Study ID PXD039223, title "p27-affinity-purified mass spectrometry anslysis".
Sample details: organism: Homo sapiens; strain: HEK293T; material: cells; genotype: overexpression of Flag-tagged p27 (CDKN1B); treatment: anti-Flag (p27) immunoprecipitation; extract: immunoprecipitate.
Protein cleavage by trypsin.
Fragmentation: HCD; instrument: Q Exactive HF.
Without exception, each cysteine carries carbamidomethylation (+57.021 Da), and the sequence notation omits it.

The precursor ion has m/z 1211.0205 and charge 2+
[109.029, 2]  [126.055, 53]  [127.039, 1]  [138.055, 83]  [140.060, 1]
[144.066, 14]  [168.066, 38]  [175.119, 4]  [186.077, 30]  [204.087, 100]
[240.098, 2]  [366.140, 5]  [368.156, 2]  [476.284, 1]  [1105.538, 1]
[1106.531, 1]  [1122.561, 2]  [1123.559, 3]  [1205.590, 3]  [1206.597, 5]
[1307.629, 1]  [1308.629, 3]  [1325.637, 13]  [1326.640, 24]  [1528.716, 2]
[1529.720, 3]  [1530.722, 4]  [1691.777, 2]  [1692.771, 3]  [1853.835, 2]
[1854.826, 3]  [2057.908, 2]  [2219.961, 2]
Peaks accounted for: 204.087 -> HexNAc; 138.055 -> HexNAc fragment; 168.066 -> HexNAc-2H2O; 186.077 -> HexNAc-H2O; 144.066 -> HexNAc fragment; 1325.637 -> Y1; 366.140 -> HexHexNAc; 175.119 -> y1; 368.156 -> b3-H2O; 1122.561 -> Y0; 240.098 -> b2-H2O; 1528.716 -> Y2; 476.284 -> y4
Match: EQQFN[Glycan:HexNAc4Hex3]STIR - strong, 90%
Mods: an N-glycan of composition HexNAc4Hex3 on N5
Formula: C97H157N19O52
Calculated mass: 2420.0225 Da
Error: +1.6 ppm
Precursor neutral mass: 2420.026 Da
Order not fixed by the main ion series: E1-N5, S6-I8